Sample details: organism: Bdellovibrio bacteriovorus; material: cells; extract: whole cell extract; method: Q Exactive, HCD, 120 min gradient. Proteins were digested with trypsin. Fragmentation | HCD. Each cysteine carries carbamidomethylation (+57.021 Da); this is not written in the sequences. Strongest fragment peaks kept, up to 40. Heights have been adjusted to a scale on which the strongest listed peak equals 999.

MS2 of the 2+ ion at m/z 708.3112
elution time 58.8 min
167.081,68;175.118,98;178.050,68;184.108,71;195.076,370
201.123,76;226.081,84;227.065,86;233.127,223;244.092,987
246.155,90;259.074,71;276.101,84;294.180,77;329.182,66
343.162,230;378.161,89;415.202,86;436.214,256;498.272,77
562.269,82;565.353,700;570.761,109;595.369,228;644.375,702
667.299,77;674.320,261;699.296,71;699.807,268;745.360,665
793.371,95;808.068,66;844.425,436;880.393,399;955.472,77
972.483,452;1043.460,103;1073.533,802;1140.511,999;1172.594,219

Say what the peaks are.
175.118 y1 +R | 436.214 y4 +SSS | 793.371 y7 +ELD | 880.393 y8 +S | 1043.460 y9 +Y | 1140.511 y10 +P | 570.761 y10²⁺ | 276.101 b2 +QM[Oxidation] | 259.074 b2-NH3 | 699.296 precursor-H2O²⁺

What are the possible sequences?
QM[Oxidation]PYSELDSSSR
Conf.: 0.99
Looks chimeric with: DQVTQVANNAEAR, 2+, precursor 708.35. Ions: 244.092 b2 | 246.155 y2 | 343.162 b3 | 674.320 y6 | 745.360 y7 | 844.425 y8 | 972.483 y9 | 1073.533 y10 | 1172.594 y11